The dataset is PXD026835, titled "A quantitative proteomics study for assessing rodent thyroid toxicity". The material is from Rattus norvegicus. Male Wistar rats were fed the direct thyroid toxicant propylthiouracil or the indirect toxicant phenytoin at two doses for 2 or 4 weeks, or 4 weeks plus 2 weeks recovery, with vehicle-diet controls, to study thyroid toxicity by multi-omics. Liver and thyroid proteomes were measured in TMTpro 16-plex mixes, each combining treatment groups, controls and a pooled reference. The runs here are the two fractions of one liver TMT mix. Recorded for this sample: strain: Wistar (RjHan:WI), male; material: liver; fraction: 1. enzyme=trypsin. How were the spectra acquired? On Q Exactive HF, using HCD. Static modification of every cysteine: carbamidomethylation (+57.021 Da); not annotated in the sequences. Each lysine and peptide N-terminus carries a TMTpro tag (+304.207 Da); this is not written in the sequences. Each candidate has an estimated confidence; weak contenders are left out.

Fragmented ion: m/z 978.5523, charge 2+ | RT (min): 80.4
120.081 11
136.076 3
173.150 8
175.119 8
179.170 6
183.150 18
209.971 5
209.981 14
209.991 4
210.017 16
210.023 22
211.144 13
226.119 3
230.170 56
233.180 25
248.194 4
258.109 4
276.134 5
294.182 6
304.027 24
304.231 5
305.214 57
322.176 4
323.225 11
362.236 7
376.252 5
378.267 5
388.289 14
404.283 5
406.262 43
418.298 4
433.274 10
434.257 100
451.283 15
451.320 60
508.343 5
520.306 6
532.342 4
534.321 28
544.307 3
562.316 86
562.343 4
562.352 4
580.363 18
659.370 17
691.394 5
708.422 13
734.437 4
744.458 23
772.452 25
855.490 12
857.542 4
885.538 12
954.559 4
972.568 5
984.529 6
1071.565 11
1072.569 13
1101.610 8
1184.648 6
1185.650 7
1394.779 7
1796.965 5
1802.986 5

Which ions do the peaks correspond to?
120.08 (imm F) | 183.15 (int(PI-CO)) | 211.14 (int(PI)) | 226.12 (int(QP)) | 258.11 (int(QE)) | 276.13 (int(FQ)) | 305.21 (cleaved tag) | 406.26 (a1) | 434.26 (b1) | 451.32 (y1) | 534.32 (a2) | 544.31 (b2-H2O) | 562.32 (b2) | 562.35 (y2-H2O) | 580.36 (y2) | 659.37 (b3) | 691.39 (y3-NH3) | 708.42 (y3) | 744.46 (a4) | 772.45 (b4) | 855.49 (y4) | 857.54 (a5) | 885.54 (b5) | 954.56 (b6-H2O) | 972.57 (b6) | 984.53 (y5) | 1071.57 (y6) | 1072.57 (y6 isotope) | 1101.61 (b7) | 1184.65 (y7) | 1185.65 (y7 isotope) | 1394.78 (y9)

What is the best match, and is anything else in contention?
EQPILSEFQEK
P(correct): 0.99
Runners-up: -

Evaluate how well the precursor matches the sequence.
Calculated m/z: 978.5503; error: +2.0 ppm.

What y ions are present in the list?
y1, y2, y3, y4, y5, y6, y7 and y9.